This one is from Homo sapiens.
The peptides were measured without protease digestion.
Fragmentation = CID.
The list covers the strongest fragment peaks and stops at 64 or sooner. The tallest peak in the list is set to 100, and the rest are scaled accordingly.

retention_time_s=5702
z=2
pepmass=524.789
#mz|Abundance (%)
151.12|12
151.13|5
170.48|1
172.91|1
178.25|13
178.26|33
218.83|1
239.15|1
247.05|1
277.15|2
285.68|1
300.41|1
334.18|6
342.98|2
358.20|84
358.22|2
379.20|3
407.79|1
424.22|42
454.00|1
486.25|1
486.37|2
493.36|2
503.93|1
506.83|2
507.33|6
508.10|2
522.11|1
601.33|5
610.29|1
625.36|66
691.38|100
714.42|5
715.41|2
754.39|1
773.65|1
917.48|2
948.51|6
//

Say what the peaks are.
* 358.20 = y3
* 625.36 = y6
* 277.15 = b2
* 424.22 = b3
* 691.38 = b6
* 917.48 = b8

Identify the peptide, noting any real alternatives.
YLFPGIPEL
Assignment confidence: 0.99

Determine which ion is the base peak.
Peak m/z 691.38 -> b6: the first 6 residues (YLFPGI), charge 1+.

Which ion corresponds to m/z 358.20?
mz=358.20; ion=y3; description=the last 3 residues (PEL), charge 1+